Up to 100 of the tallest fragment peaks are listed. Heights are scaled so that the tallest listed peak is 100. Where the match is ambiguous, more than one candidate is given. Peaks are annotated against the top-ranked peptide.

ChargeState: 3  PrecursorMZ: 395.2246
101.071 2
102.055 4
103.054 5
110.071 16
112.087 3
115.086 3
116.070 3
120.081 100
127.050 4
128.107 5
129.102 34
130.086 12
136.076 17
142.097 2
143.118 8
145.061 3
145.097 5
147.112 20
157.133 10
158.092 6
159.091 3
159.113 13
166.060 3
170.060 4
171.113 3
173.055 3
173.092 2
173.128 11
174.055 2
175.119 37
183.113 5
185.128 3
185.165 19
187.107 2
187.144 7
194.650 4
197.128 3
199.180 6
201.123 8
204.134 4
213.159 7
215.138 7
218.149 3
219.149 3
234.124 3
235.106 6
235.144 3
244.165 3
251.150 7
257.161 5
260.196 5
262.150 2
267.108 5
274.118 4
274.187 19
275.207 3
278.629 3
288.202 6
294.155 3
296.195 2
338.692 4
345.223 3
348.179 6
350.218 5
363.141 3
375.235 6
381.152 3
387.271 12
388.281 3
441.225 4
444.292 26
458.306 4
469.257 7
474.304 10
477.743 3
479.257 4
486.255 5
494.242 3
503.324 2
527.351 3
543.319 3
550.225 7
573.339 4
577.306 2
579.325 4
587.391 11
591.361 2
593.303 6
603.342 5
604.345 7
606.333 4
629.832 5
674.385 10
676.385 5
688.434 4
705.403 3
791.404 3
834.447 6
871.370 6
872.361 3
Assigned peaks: {"175.12": "y1+", "274.19": "y2+", "387.27": "y3+", "444.29": "y4+", "591.36": "y5+", "705.40": "y6+", "834.45": "y7+", "486.26": "y8++", "213.16": "b2+", "350.22": "b3+", "479.26": "b4+", "593.30": "b5+", "158.09": "y1-NH3+", "257.16": "y2-NH3+", "477.74": "y8-NH3++", "185.17": "a2+", "363.14": "internal HEN-H2O", "381.15": "internal HEN", "102.06": "immonium E", "110.07": "immonium H", "112.09": "immonium R-NH3", "120.08": "immonium F"}
Leading candidate: VLHENFGIVR
Assignment confidence: 99%
Mods: none
Formula: C54H86N16O14
Cleavages seen: 8 of 9
Stretches of unproven order: V1-L2

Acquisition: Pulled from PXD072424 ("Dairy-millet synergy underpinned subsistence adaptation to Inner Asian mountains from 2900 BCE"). The proteins had been digested by trypsin. MS instrument: Q Exactive HF.